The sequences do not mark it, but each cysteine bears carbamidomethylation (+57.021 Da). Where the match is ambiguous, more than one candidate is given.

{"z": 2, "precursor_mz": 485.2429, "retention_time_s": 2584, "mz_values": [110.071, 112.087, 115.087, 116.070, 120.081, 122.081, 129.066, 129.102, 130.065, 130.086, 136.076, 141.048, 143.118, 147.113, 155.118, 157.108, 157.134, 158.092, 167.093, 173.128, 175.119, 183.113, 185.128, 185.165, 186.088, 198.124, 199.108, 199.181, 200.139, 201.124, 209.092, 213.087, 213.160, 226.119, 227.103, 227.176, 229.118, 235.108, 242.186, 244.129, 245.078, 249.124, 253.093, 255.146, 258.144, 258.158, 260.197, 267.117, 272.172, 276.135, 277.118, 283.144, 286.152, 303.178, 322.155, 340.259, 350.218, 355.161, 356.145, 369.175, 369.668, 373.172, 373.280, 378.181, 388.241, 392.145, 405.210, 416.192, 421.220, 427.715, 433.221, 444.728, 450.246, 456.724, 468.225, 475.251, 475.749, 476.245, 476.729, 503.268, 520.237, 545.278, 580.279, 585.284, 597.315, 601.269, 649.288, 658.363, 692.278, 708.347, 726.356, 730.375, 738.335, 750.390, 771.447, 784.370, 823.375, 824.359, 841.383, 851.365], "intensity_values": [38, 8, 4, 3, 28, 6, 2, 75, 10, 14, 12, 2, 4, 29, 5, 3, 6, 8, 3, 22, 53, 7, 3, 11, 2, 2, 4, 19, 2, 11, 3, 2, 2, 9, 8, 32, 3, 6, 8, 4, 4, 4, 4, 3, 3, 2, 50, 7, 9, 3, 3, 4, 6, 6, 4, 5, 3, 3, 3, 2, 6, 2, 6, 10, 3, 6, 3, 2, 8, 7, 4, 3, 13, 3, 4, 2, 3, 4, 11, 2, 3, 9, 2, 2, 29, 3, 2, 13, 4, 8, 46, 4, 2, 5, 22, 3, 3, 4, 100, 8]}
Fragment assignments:
imm(R-NH3): 112.09
imm(F): 120.08
y1-H2O: 157.11
y1-NH3: 158.09
y1: 175.12
b2-H2O: 226.12
b2-NH3: 227.10
b2: 244.13
y2-NH3: 286.15
y2: 303.18
b3-H2O: 355.16
b3-NH3: 356.15
b3: 373.17
internal-DEF: 392.15
y3-NH3: 433.22
y3: 450.25
p-NH3(2+): 476.73
b4: 520.24
y4: 597.32
y5-H2O: 708.35
y5: 726.36
y6-H2O: 823.38
y6-NH3: 824.36
y6: 841.38
Best candidate: KDEFFQR
P(correct): 99%
Mods: none
Molecular formula: C44H64N12O13
Precursor error: -0.3 ppm
Share of listed intensity explained: 38%
Cleavages seen: 6 of 6
Source protein: Chaperone protein DnaJ (dnaJ, A0A857DGI3)
Neutral mass: 968.471 Da

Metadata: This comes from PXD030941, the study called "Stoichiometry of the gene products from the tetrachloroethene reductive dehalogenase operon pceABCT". Sample from Dehalobacter restrictus. Protease for the digest: trypsin. The spectra come from Orbitrap Exploris 480, and fragmentation was by HCD.